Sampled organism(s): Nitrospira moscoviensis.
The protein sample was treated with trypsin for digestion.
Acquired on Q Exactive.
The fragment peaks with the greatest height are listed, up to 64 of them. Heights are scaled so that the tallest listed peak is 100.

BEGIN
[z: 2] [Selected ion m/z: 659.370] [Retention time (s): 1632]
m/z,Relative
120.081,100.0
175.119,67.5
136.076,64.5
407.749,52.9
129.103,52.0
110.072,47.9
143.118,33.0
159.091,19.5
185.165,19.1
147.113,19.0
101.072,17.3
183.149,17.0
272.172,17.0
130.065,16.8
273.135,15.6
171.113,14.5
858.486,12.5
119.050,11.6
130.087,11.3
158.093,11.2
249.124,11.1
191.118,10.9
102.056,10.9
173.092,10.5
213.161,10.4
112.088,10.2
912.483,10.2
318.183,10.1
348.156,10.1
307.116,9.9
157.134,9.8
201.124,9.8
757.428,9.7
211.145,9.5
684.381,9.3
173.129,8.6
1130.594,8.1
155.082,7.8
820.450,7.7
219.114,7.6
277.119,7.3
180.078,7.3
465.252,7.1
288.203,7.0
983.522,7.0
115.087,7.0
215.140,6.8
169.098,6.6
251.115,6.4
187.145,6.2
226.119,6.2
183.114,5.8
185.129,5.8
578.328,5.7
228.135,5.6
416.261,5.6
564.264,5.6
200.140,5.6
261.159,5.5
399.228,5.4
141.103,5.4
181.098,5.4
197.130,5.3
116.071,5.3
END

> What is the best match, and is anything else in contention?
GLFADIREQIR
Match confidence: 0.99

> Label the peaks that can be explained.
175.12: y(1)+, 288.20: y(2)+, 416.26: y(3)+, 407.75: y(6)++, 171.11: b(2)+, 318.18: b(3)+, 158.09: y(1)-NH3+, 684.38: y(5)-NH3+, 912.48: y(7)-NH3+, 983.52: y(8)-NH3+, 1130.59: y(9)-NH3+, 143.12: a(2)+, 101.07: imm. Q, 102.06: imm. E, 112.09: imm. R-NH3, 120.08: imm. F

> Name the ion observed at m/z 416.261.
m/z 416.261 is identified as y(3)+, representing the last 3 residues (QIR), charge 1+.

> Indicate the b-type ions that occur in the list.
b2 and b3.

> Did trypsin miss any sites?
missed=1; after R7.

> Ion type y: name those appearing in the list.
y1, y2, y3 and y6.